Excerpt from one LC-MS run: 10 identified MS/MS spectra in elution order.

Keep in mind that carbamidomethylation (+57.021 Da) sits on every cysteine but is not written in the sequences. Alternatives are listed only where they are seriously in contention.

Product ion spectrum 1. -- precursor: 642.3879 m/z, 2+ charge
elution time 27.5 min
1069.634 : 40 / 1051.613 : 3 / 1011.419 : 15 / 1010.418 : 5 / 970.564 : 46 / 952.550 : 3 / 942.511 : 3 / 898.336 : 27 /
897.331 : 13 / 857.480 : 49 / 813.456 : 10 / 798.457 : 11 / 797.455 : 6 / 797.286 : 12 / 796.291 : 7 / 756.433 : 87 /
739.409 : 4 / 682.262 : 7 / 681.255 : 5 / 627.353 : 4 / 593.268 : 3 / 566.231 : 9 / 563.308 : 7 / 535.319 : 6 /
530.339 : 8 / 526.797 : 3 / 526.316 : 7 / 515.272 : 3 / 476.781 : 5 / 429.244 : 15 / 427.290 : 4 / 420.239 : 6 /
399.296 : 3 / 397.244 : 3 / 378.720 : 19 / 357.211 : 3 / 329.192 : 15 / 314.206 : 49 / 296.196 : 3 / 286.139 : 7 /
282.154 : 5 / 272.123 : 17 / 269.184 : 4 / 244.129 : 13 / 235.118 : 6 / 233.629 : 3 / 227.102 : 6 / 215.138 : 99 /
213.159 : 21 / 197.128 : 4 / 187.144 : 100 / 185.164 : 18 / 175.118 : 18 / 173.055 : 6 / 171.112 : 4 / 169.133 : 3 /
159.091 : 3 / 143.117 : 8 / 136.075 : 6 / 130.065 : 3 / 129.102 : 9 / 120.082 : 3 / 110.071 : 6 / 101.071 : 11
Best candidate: TIVLTPEQVKR (0.99)
Intensity explained: 70%
From protein: Photosystem II extrinsic protein V (psbV, A0T0C6)
Measured neutral mass: 1282.761 Da
Interpreted peaks:
187.144 a2
215.138 b2
756.433 y6
857.480 y7
314.206 b3
970.564 y8
1069.634 y9
213.159 internal IV
378.720 y6²⁺
175.118 y1
185.164 internal IV-CO
429.244 y7²⁺
101.071 Imm-Q
530.339 y4
526.316 y9-H2O²⁺
420.239 y7-H2O²⁺
535.319 y9²⁺
227.102 internal PE
476.781 y8-H2O²⁺
739.409 y6-NH3
197.128 b2-H2O
427.290 b4
296.196 b3-H2O
952.550 y8-H2O
1051.613 y9-H2O
399.296 a4

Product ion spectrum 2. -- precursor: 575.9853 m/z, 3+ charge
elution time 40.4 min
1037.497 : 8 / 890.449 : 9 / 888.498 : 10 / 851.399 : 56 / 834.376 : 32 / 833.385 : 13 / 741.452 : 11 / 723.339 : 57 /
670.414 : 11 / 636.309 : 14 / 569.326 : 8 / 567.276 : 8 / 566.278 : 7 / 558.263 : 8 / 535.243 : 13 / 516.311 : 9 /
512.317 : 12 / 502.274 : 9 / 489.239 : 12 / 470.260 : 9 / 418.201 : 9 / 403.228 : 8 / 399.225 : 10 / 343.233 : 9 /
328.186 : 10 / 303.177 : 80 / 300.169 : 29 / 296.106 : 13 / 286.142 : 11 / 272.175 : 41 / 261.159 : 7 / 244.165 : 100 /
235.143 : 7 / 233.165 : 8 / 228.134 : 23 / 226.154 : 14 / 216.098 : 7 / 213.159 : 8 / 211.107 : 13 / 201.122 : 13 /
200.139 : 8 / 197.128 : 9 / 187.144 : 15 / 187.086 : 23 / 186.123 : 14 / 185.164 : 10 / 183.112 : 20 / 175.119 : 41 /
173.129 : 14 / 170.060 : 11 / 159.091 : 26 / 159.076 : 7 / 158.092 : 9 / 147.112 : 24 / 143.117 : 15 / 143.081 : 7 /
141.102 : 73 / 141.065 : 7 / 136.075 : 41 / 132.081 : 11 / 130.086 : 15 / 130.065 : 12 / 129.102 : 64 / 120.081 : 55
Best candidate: LNDDGKTVAAADVLVPK (0.90)
Intensity explained: 23%
From protein: Aminoacyl-tRNA synthetase class II (D/K/N) domain-containing protein (PTTT1_LOCUS1635, A0A8J9SUG6)
Measured neutral mass: 1724.934 Da
Interpreted peaks:
244.165 y2
129.102 y1-H2O
147.112 y1
228.134 b2
130.086 y1-NH3
226.154 y2-H2O
211.107 b2-NH3
741.452 y7
670.414 y6
343.233 y3
200.139 a2
Further peaks fit a co-eluting peptide: LWQSFADQR, charge 2, m/z 575.79; its peaks: y1 175.119, b2 300.169, y2 303.177, y3 418.201, y4 489.239, y5 636.309, y6 723.339, y7 851.399

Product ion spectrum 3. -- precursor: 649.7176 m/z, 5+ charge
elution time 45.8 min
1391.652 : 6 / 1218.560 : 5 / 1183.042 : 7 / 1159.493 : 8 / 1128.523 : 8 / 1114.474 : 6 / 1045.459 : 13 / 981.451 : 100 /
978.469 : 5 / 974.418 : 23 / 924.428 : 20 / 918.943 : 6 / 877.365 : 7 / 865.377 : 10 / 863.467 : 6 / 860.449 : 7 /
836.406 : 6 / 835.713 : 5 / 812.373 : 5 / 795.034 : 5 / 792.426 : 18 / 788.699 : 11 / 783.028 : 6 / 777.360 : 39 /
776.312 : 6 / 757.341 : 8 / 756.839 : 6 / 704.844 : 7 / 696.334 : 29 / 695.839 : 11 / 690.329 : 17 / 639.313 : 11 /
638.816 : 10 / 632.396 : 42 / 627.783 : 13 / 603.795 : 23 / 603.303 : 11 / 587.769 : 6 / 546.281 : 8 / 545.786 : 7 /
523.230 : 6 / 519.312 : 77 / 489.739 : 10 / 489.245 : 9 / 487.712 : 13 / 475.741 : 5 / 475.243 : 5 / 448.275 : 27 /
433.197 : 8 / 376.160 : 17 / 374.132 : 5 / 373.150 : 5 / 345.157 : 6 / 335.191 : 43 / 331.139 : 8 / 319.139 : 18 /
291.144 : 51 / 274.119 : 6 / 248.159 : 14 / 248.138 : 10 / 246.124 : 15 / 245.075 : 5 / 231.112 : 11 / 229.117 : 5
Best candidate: QFDEKPHLLDANPTERPDYDACIAISTK (0.90)
Intensity explained: 50%
From protein: H(+)-exporting diphosphatase (PHATR_21183, B5Y460)
Measured neutral mass: 3243.552 Da
Interpreted peaks:
519.312 y5
335.191 y3
632.396 y6
696.334 b12-NH3²⁺
448.275 y4
603.795 b10-NH3²⁺
792.426 y7
246.124 internal CI-CO
248.159 y2
639.313 b11-NH3²⁺
695.839 b12-H2O²⁺
603.303 b10-H2O²⁺
638.816 b11-H2O²⁺
489.739 b8-NH3²⁺
248.138 a2
865.377 b7-NH3
489.245 b8-H2O²⁺
433.197 b7-NH3²⁺
546.281 b9-NH3²⁺
704.844 b12²⁺
1183.042 b20-NH3²⁺
545.786 b9-H2O²⁺
918.943 y16²⁺
274.119 internal CI
863.467 y8
1391.652 b12-NH3
345.157 internal ACI
245.075 internal DE
229.117 internal LD
373.150 b3-H2O
978.469 b8-NH3
374.132 b3-NH3
1218.560 b21-NH3²⁺

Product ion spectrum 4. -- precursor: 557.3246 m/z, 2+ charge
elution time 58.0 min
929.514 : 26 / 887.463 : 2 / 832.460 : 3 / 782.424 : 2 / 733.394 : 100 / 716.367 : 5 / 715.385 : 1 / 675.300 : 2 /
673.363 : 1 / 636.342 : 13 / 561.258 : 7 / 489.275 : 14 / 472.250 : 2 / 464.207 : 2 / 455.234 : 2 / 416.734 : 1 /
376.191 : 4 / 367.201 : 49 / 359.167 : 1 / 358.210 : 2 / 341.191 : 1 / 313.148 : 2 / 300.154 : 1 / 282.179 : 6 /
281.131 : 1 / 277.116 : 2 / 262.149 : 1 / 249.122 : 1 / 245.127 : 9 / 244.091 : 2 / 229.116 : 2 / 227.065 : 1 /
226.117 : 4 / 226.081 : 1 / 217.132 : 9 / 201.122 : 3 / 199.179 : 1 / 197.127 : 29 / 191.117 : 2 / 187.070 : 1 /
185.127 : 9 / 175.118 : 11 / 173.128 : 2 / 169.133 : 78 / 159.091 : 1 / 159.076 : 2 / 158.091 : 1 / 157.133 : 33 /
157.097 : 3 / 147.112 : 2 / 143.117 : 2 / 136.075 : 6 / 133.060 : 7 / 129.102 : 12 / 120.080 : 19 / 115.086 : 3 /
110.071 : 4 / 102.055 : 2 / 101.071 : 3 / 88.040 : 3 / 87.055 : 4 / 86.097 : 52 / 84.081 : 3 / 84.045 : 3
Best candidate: AIPVPFLNSR (0.99)
Intensity explained: 83%
From protein: Nitrate reductase (Q5EZ46)
Measured neutral mass: 1112.635 Da
Interpreted peaks:
733.394 y6
169.133 internal PV-CO
86.097 Imm-L/I
367.201 y6²⁺
157.133 a2
197.127 internal PV
929.514 y8
120.080 Imm-F
489.275 y4
636.342 y5
175.118 y1
245.127 internal PF
185.127 b2
217.132 internal PF-CO
282.179 b3
716.367 y6-NH3
376.191 y3
87.055 Imm-N
832.460 y7
472.250 y4-NH3
358.210 internal PFL
416.734 y7²⁺
715.385 y6-H2O
262.149 y2
158.091 y1-NH3
359.167 y3-NH3

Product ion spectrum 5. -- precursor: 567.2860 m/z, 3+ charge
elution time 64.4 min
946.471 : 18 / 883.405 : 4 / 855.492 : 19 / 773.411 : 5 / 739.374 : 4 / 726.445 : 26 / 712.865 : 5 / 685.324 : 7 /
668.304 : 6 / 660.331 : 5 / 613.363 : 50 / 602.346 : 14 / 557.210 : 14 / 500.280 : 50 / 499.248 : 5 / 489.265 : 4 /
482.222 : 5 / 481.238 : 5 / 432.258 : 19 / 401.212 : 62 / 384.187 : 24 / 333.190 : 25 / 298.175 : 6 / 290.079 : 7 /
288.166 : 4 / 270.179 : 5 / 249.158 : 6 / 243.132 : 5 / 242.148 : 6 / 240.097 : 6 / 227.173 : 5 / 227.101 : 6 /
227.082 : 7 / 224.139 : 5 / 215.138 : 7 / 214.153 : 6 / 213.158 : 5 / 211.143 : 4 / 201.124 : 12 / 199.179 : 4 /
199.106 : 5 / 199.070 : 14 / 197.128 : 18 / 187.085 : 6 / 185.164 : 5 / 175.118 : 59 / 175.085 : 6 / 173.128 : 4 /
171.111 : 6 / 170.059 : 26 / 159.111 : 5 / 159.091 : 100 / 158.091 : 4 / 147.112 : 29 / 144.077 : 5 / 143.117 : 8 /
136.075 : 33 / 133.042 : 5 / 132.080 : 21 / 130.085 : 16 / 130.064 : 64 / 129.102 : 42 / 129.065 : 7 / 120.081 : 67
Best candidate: QIEQWCELLVPER (0.99)
Intensity explained: 49%
From protein: Uncharacterized protein (PTTT1_LOCUS54713, A0A8J9XDK2)
Measured neutral mass: 1698.836 Da
Interpreted peaks:
159.091 Imm-W
401.212 y3
175.118 y1
500.280 y4
613.363 y5
726.445 y6
384.187 y3-NH3
855.492 y7
197.128 internal VP
215.138 internal IE-CO
685.324 b5
290.079 internal CE
214.153 a2
668.304 b5-NH3
227.101 internal PE
242.148 b2
243.132 internal IE
199.106 internal PE-CO
481.238 b4-H2O
227.173 internal LL
133.042 Imm-C(cam)
213.158 internal LV
482.222 b4-NH3
499.248 b4
185.164 internal LV-CO
224.139 b2-H2O
199.179 internal LL-CO
158.091 y1-NH3

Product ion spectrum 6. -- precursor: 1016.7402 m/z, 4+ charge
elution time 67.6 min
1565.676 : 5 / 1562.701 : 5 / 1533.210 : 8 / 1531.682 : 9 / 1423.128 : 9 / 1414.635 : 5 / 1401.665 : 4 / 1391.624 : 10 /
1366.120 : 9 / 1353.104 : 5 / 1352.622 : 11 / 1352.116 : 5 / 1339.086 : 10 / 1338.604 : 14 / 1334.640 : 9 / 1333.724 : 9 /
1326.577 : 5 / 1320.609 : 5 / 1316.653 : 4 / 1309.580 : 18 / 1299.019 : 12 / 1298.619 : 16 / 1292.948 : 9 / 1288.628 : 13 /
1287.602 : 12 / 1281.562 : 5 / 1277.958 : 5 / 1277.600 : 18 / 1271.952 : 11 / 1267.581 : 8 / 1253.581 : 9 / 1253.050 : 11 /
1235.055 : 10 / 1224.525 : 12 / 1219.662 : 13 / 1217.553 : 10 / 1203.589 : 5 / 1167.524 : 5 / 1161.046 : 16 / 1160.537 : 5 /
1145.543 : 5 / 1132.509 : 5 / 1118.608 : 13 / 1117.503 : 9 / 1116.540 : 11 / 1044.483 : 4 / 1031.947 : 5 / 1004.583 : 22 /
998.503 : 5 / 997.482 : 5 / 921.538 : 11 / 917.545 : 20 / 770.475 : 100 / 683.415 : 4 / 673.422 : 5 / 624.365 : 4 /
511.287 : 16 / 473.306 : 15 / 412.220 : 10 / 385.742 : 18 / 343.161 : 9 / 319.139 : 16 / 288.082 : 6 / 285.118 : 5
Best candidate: AVGDDVDVYSFRGDEEREFVM(ox)ANLNTNSFPTVNVIK (0.90)
Intensity explained: 46%
From protein: Thioredoxin domain-containing protein (PTTT1_LOCUS42980, A0A8J9TVJ6)
Measured neutral mass: 4062.932 Da
Interpreted peaks:
770.475 y7
1004.583 y9
917.545 y8
385.742 y7²⁺
1309.580 b23²⁺
1298.619 y34³⁺
511.287 internal PTVNV
473.306 y4
1118.608 y10
1219.662 y11
412.220 internal PTVN
1333.724 y12
1366.120 b24²⁺
343.161 b4
1423.128 b25²⁺
288.082 internal GDD
673.422 y6
1565.676 b28-NH3²⁺
1414.635 b25-NH3²⁺

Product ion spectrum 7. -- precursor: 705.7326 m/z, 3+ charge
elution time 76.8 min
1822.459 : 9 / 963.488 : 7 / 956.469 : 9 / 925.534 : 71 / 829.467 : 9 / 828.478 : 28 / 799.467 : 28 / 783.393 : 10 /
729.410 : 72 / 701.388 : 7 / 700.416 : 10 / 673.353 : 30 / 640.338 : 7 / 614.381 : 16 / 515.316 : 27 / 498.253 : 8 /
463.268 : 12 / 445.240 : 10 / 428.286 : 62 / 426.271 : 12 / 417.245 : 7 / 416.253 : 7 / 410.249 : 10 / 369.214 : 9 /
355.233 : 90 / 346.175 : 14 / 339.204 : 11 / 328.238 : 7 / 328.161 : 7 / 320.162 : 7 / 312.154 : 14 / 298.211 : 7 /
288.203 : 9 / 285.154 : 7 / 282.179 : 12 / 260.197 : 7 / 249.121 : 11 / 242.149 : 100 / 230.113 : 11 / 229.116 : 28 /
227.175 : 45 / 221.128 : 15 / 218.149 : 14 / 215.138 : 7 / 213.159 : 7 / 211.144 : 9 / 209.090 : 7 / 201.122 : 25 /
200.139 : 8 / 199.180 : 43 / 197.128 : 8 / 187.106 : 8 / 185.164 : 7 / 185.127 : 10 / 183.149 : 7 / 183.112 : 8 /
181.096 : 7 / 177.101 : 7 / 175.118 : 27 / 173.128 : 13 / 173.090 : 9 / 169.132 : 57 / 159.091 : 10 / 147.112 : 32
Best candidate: LIQPTFVIDYPVDVSPLAK (0.99)
Intensity explained: 79%
From protein: lysine--tRNA ligase (PTTT1_LOCUS4460, A0A8J9SVP0)
Measured neutral mass: 2114.176 Da
Interpreted peaks:
242.149 internal IQ
355.233 b3
729.410 y7
925.534 y9
428.286 y4
169.132 internal PV-CO
227.175 b2
199.180 a2
147.112 y1
673.353 internal PTFVID
828.478 y8
799.467 b7
229.116 internal ID
515.316 y5
201.122 y2-NH3
614.381 y6
221.128 internal TF-CO
312.154 internal PVD
218.149 y2
346.175 internal PTF
282.179 internal PLA
463.268 y9²⁺
249.121 internal TF
339.204 internal IQP
445.240 internal PTFV
185.127 internal LA
369.214 internal SPLA
211.144 internal PL
498.253 internal PVDVS
197.128 internal PV
200.139 y2-H2O
187.106 internal VS
185.164 internal VI-CO
328.161 internal PTF-H2O
183.149 internal PL-CO
213.159 internal VI

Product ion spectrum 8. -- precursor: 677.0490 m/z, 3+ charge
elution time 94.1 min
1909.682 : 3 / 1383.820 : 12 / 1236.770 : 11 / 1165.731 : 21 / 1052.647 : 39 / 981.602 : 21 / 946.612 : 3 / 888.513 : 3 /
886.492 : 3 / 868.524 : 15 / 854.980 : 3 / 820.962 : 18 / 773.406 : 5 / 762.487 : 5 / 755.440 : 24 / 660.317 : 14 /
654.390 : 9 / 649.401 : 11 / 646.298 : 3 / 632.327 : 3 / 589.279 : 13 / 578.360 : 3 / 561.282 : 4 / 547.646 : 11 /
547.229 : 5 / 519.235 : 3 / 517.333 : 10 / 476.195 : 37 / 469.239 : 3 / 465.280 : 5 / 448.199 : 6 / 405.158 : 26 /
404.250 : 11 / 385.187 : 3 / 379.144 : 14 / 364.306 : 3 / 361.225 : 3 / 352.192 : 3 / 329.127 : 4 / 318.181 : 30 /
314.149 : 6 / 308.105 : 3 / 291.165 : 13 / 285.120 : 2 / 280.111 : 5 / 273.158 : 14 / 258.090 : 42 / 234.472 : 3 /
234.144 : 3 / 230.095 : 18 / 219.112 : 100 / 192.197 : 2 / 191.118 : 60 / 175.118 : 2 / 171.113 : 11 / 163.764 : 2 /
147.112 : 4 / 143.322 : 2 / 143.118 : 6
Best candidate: FAVAPCFAIALITHLIGSK (0.99)
Intensity explained: 85%
From protein: ER lumen protein-retaining receptor (PHATRDRAFT_42126, B7G303)
Measured neutral mass: 2028.125 Da
Interpreted peaks:
219.112 b2
191.118 a2
258.090 internal PC
1052.647 y10
476.195 internal APCF
318.181 b3
405.158 internal PCF
755.440 y7
981.602 y9
1165.731 y11
230.095 internal PC-CO
820.962 y15²⁺
868.524 y8
273.158 y3-H2O
660.317 internal PCFAIA
379.144 internal CFA
291.165 y3
589.279 internal PCFAI
1383.820 y13
171.113 internal AV
1236.770 y12
404.250 y4
517.333 y5
654.390 y6
143.118 internal AV-CO
465.280 internal LITH
280.111 internal CF-CO
329.127 internal APC
147.112 y1
308.105 internal CF
646.298 b6
234.144 y2

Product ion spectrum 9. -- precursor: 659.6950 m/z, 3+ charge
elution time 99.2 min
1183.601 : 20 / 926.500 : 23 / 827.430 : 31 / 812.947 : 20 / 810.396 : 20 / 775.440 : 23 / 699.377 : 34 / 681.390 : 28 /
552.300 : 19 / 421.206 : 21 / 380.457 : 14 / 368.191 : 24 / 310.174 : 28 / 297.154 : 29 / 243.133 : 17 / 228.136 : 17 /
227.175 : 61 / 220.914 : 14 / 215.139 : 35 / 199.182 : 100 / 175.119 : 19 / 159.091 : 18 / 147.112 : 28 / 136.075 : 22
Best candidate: LLSPAQALADAVQFIEYK (0.99)
Intensity explained: 84%
From protein: Uncharacterized protein (PHATRDRAFT_47060, B7G2B2)
Measured neutral mass: 1976.063 Da
Interpreted peaks:
199.182 a2
227.175 b2
215.139 internal IE-CO
699.377 y5
827.430 y6
297.154 internal PAQ
147.112 y1
681.390 b7
310.174 y2
368.191 internal PAQA
926.500 y7
136.075 Imm-Y
421.206 y3-H2O
810.396 y6-NH3
1183.601 y10
552.300 y4
228.136 internal VQ
243.133 internal IE

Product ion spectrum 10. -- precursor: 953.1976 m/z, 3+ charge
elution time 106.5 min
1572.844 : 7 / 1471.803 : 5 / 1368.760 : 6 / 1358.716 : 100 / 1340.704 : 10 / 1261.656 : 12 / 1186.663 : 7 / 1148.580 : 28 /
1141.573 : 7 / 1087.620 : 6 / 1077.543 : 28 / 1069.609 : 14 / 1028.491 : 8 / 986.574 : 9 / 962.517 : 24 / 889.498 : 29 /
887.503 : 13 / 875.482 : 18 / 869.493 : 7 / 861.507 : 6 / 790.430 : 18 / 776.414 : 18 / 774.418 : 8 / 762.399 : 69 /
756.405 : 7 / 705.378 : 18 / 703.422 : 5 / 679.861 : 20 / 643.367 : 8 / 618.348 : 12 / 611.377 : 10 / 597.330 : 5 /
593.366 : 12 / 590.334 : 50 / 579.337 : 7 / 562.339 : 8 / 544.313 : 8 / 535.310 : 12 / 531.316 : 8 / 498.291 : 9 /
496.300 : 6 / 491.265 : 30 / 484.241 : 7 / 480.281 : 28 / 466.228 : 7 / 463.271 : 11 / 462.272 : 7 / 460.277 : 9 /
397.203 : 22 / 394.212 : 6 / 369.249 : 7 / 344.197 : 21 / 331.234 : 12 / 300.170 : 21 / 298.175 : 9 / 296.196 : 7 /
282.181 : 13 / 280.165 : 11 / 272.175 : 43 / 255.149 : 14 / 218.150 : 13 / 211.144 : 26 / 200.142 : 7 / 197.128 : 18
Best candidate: WLPVFFVPSLVTLPLADSLGSSAELAK (0.99)
Intensity explained: 73%
From protein: LrgB-like protein (PTTT1_LOCUS11163, A0A8J9X4F7)
Measured neutral mass: 2856.571 Da
Interpreted peaks:
1358.716 y14
762.399 y8
590.334 internal PVFFV
272.175 a2
491.265 internal PVFF
889.498 b7
1077.543 y11
1148.580 y12
211.144 internal LP
962.517 y10
344.197 internal PVF
300.170 b2
679.861 y14²⁺
197.128 internal PV
790.430 b6
875.482 y9
705.378 y7
282.181 internal PLA
218.150 y2
331.234 y3
618.348 y6
1261.656 y13
280.165 internal PSL-H2O
611.377 internal PSLVTL
1340.704 y14-H2O
498.291 internal PSLVT
460.277 y4
298.175 internal PSL
643.367 b5
531.316 y5
484.241 internal PLADS
1572.844 y16
1186.663 b10
861.507 a7
394.212 internal VFF
1368.760 b12-H2O
1471.803 y15

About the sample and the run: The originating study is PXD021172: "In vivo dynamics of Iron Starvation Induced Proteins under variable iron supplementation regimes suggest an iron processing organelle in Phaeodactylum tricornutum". Species of origin: Phaeodactylum tricornutum. Recorded for this sample: material: cells. Cleaved with trypsin. Analysis was carried out on Q Exactive Plus.